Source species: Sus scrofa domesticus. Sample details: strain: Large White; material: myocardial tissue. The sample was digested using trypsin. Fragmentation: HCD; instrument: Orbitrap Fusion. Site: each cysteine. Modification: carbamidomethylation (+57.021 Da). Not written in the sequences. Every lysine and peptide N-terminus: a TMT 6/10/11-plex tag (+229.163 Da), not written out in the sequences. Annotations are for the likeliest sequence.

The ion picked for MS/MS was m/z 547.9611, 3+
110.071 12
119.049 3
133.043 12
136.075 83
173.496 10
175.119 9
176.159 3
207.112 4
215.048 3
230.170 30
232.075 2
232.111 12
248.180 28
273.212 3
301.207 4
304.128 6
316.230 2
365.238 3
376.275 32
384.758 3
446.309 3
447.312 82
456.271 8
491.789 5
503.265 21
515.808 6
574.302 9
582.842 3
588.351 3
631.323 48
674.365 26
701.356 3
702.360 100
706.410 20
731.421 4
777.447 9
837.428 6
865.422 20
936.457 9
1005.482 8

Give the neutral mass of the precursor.
By the relation M = (m/z − 1.00728) × 3, M is 1640.861 Da.

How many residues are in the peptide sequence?
12 residues long.

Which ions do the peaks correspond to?
m/z 376.275: y1 +K
m/z 447.312: y2 +A
m/z 706.410: y4 +CV
m/z 777.447: y5 +A
m/z 301.207: b1 +A
m/z 503.265: b3 +SD
m/z 574.302: b4 +A
m/z 631.323: b5 +G
m/z 702.360: b6 +A
m/z 865.422: b7 +Y
m/z 936.457: b8 +A
m/z 273.212: a1
m/z 674.365: a6
m/z 837.428: a7
m/z 232.075: int. AC
m/z 133.043: Imm-C(cam)
m/z 136.075: Imm-Y
m/z 230.170: whole tag

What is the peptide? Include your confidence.
ASDAGAYACVAK, almost certain, 99%